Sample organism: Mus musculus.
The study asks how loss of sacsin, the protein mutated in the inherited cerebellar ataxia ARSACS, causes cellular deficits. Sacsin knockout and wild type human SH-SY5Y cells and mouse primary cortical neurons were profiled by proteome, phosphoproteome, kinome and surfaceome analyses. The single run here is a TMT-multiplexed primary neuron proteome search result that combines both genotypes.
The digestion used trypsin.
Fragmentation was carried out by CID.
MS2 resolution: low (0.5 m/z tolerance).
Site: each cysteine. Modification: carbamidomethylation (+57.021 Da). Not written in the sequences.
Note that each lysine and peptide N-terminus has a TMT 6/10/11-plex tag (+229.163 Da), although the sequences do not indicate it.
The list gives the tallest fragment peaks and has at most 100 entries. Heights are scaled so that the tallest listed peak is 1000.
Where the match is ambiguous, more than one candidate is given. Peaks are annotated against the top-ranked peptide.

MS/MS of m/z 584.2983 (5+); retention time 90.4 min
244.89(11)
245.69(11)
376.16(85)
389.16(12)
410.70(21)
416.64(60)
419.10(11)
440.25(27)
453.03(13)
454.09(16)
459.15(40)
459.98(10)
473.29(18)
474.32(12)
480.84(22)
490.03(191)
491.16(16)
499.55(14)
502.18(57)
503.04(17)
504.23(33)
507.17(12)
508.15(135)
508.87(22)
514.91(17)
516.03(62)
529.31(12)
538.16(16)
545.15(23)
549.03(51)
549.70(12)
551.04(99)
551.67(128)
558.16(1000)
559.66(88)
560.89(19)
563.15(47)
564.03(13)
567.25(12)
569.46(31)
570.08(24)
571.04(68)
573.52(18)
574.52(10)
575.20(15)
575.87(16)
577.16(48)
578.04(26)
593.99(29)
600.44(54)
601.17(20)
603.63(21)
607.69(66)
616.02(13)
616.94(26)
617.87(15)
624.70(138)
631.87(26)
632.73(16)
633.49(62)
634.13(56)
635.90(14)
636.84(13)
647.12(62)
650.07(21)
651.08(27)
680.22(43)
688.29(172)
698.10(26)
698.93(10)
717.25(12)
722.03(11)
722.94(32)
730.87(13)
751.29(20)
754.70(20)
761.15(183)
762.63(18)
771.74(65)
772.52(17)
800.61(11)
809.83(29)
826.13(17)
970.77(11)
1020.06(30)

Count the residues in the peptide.
A total of 18 residues.

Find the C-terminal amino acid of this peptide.
Lysine (K).

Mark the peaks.
| m/z | ion |
|---|---|
| 490.03 | y2 or y6^2 |
| 688.29 | b8^2 |
| 624.70 | b7^2 or y8-H2O^2 |
| 559.66 | b6^2 |
| 376.16 | y1 |
| 771.74 | y10^2 |
| 1020.06 | b13^2 |
| 545.15 | b3 |
| 751.29 | y4 |

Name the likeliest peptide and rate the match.
ADETKDEQFEQCVQNFNK
P(correct): 99%

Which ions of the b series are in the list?
b3, b6, b8 and b13.

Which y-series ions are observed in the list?
y1, y4 and y10.